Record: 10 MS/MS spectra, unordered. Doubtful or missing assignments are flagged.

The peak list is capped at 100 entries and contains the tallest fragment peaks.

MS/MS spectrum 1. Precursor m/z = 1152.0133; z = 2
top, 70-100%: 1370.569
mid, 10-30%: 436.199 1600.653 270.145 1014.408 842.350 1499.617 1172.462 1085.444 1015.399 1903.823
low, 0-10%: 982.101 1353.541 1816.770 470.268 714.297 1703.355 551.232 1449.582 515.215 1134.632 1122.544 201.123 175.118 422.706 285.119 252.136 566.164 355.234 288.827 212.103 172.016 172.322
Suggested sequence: LSSLSSQTEPTSAGDQYDC(pam)SR (75%)
Fragment annotation:
175.118 y1
201.123 b2
270.145 b3-H2O
436.199 y3
470.268 b5-H2O
551.232 y4
714.297 y5
842.350 y6
1014.408 y8
1085.444 y9
1172.462 y10
1353.541 y12-NH3
1370.569 y12
1499.617 y13
1600.653 y14

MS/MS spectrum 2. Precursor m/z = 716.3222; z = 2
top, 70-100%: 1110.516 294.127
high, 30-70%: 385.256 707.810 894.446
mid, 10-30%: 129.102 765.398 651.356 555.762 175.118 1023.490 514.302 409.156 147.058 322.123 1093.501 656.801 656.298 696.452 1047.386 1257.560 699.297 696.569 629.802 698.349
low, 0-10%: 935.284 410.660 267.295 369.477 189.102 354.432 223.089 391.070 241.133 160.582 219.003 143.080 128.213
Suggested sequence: C(pam)FSEENHEPLR (75%)
Fragment annotation:
147.058 a1
175.118 y1
294.127 a2
322.123 b2
385.256 y3
409.156 b3
514.302 y4
555.762 y9++
651.356 y5
707.810 parent-NH3++
765.398 y6
894.446 y7
1023.490 y8
1047.386 b8
1093.501 y9-NH3
1110.516 y9

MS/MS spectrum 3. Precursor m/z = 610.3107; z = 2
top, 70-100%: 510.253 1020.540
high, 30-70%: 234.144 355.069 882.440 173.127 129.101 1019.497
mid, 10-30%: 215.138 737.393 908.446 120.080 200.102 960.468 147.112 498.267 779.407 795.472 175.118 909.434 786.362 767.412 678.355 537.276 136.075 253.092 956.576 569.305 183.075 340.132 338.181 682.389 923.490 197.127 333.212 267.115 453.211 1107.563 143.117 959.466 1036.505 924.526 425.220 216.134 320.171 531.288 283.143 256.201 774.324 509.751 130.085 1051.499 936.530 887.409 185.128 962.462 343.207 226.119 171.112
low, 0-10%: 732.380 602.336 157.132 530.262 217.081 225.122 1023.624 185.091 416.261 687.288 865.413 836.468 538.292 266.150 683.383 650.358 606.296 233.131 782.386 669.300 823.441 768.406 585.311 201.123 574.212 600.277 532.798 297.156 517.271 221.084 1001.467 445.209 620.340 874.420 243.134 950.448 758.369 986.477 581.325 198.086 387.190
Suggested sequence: SIHDFC(pam)LVSK (90%)
Backbone bonds with an ion: 8 of 9
Protein: Kunitz-type protease inhibitor 2 (SPINT2, O43291)
Residues the ladder does not order: S1-I2
Fragment annotation:
120.080 immonium F
129.101 y1-H2O
130.085 y1-NH3
147.112 y1
173.127 a2
201.123 b2
216.134 y2-H2O
234.144 y2
320.171 b3-H2O
333.212 y3
338.181 b3
453.211 b4
510.253 y8++
600.277 b5
602.336 y5-H2O
620.340 y5
767.412 y6
774.324 b6
865.413 y7-NH3
882.440 y7
887.409 b7
986.477 b8
1019.497 y8

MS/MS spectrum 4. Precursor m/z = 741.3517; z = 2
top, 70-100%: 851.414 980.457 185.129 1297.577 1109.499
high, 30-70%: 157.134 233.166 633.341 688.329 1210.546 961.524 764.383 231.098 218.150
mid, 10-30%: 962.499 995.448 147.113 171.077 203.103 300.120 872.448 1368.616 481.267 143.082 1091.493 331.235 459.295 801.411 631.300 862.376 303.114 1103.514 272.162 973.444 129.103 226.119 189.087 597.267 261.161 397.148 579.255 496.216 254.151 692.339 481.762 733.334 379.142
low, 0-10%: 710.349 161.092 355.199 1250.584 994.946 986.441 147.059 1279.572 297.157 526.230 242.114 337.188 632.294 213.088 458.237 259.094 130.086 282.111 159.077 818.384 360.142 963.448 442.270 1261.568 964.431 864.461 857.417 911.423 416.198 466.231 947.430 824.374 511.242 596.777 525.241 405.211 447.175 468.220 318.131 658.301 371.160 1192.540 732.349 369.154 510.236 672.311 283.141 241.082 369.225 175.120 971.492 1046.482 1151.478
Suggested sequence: LASTEESMC(pam)QLAK (90%)
Backbone bonds with an ion: 12 of 12
Protein: Huntingtin-interacting protein 1 (HIP1, O00291)
Residues the ladder does not order: none
Fragment annotation:
129.103 y1-H2O
130.086 y1-NH3
147.113 y1
157.134 a2
159.077 internal AS
161.092 internal ST-CO
171.077 internal ST-H2O
185.129 b2
189.087 internal ST
203.103 internal TE-CO
213.088 internal TE-H2O
218.150 y2
231.098 internal TE
241.082 internal EE-H2O
254.151 b3-H2O
259.094 internal EE
272.162 b3
300.120 internal STE-H2O
303.114 internal C(pam)Q
318.131 internal STE
331.235 y3
355.199 b4-H2O
360.142 internal TEE
416.198 internal C(pam)QL
442.270 y4-NH3
447.175 internal STEE
459.295 y4
596.777 y10-H2O++
597.267 y10-NH3++
631.300 b6
633.341 y5
732.349 parent-H2O++
764.383 y6
851.414 y7
980.457 y8
1091.493 y9-H2O
1109.499 y9
1151.478 b10
1192.540 y10-H2O
1210.546 y10
1279.572 y11-H2O
1297.577 y11
1368.616 y12

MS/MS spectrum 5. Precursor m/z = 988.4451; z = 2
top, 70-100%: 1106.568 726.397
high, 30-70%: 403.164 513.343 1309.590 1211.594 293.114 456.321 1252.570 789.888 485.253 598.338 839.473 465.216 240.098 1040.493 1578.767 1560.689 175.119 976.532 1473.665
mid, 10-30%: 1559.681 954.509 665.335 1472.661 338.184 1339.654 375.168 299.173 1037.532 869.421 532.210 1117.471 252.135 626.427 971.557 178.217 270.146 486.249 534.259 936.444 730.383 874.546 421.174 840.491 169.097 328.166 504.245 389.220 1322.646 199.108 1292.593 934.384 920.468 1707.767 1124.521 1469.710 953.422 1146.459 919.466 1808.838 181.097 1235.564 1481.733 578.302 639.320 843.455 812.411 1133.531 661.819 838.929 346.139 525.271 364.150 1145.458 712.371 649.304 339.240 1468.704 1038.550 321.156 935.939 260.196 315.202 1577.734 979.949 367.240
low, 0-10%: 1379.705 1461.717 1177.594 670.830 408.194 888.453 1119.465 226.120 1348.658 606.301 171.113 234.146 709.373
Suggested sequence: APTFSYGPDGNGFSLGC(pam)SK (90%)
Backbone bonds with an ion: 14 of 18
Protein: Palmitoyltransferase ZDHHC20 (ZDHHC20, Q5W0Z9)
Residues the ladder does not order: A1-P2, P8-D9, G10-N11, S18-K19
Fragment annotation:
169.097 b2
234.146 y2
252.135 b3-H2O
270.146 b3
408.194 y3
465.216 y4
504.245 b5
578.302 y5
649.304 b6-H2O
665.335 y6
812.411 y7
869.421 y8
979.949 parent-NH3++
1040.493 y10
1235.564 y12-NH3
1252.570 y12
1309.590 y13
1472.661 y14
1473.665 y14 isotope
1559.681 y15
1560.689 y15 isotope

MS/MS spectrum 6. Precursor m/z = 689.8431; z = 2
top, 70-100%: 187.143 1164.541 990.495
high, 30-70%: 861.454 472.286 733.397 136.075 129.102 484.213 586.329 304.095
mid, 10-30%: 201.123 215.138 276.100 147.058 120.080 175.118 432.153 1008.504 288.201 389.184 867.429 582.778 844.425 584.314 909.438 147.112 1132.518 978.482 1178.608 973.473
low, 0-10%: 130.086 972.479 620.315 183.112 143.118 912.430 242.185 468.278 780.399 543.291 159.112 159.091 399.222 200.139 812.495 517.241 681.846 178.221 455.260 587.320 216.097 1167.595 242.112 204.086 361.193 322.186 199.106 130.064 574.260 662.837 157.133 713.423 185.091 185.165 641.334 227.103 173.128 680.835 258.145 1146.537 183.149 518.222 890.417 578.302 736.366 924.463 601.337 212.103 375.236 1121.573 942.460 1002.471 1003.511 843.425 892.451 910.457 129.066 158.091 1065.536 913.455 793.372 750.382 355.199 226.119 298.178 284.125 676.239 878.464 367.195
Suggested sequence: not identified

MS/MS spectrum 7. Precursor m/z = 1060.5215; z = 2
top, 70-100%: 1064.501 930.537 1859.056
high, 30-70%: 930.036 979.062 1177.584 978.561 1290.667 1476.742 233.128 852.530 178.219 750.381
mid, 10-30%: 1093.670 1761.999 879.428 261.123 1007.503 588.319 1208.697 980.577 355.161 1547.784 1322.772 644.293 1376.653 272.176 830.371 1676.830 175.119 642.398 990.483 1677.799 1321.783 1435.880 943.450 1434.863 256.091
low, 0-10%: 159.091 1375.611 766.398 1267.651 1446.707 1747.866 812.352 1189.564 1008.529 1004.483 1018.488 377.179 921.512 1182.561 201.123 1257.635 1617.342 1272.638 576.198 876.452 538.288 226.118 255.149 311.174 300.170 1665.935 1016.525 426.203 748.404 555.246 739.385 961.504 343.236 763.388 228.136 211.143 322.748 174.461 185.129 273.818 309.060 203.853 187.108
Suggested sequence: DASVAEAWLLGQEPYLS(fo)SR (45%) / DASVAEAWLLGQEPYLSS(fo)R (45%)
The doubt is over which residue is modified.
Protein: Spectrin beta chain, non-erythrocytic 1 (SPTBN1, Q01082)
Fragment annotation (first sequence):
159.091 immonium W
175.119 y1
256.091 b3-H2O
355.161 b4-H2O
377.179 y3
426.203 b5-H2O
555.246 b6-H2O
644.293 b7
750.381 y6
812.352 b8-H2O
830.371 b8
879.428 y7
943.450 b9
1064.501 y9
1177.584 y10
1290.667 y11
1476.742 y12
1547.784 y13
1676.830 y14
1747.866 y15

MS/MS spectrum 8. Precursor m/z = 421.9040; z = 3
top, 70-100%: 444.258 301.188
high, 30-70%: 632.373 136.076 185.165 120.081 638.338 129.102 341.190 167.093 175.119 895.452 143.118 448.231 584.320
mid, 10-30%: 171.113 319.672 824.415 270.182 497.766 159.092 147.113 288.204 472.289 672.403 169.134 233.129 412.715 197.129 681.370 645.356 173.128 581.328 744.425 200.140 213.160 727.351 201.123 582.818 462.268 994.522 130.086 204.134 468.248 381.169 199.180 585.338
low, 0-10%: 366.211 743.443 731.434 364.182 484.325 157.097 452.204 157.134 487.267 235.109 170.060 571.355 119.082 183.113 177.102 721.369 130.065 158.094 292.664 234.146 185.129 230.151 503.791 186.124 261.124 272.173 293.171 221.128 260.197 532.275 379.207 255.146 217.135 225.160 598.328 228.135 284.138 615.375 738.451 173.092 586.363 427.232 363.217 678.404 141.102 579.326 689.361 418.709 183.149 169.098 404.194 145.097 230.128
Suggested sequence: VGIVAWH(cam)PTAR (90%)
Backbone bonds with an ion: 8 of 10
Protein: Coronin-1C (CORO1C, Q9ULV4)
Residues the ladder does not order: P8-A10
Fragment annotation:
129.102 a2
157.097 b2
158.094 y1-NH3
159.092 immonium W
175.119 y1
270.182 b3
319.672 y5++
404.194 y6-NH3++
412.715 y6++
427.232 y4-NH3
444.258 y4
448.231 y7++
452.204 internal AWH(cam)
497.766 y8++
582.818 y10++
638.338 y5
824.415 y6
895.452 y7
994.522 y8

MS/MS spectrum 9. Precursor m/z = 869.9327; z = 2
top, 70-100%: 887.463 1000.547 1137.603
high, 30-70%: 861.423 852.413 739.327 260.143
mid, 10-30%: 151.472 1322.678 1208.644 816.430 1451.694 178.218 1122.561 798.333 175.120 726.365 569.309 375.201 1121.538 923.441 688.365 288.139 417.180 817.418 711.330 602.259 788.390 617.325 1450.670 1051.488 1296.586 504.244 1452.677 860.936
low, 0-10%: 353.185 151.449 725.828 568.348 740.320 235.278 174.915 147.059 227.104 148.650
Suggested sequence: C(pam)LENAHLAQALEAER (75%)
Fragment annotation:
147.059 a1
175.120 y1
260.143 a2
288.139 b2
375.201 y3
417.180 b3
504.244 y4
569.309 y10++
602.259 b5
617.325 y5
688.365 y6
711.330 a6
726.365 y13++
739.327 b6
816.430 y7
852.413 b7
860.936 parent-H2O++
861.423 parent-NH3++
887.463 y8
923.441 b8
1000.547 y9
1051.488 b9
1137.603 y10
1208.644 y11
1322.678 y12

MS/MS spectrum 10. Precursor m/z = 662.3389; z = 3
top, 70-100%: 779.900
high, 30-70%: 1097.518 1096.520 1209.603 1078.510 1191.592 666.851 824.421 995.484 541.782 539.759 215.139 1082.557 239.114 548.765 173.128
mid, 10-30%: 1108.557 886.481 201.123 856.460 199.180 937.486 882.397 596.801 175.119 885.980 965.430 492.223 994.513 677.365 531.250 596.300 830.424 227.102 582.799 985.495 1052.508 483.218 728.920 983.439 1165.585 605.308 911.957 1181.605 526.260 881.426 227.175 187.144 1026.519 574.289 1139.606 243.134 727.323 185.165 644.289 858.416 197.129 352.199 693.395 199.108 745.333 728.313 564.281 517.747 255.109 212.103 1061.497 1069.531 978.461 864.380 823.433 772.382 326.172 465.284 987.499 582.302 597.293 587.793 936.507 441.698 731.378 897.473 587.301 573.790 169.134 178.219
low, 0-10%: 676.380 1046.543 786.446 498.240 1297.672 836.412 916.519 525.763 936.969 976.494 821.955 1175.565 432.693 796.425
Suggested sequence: ISIEMNGTLEDQLSH(cam)LK (20%) / ISIEMNGTLED(cam)QLSHLK (15%)
The doubt is over which residue is modified.
Fragment annotation (first sequence):
173.128 a2
201.123 b2
574.289 b5
836.412 y14++
897.473 y7
1026.519 y8
1139.606 y9
1297.672 y11

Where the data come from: Organism: Homo sapiens. The sample: strain: HEK-293T; material: cells; genotype: Flag empty vector; treatment: anti-Flag immunoprecipitation; time: 48 h after transfection; extract: Flag M2-agarose pull-down, SDS-PAGE. Peptides were generated by digestion with trypsin. Fragmentation was carried out by HCD, with Orbitrap Fusion Lumos as the instrument.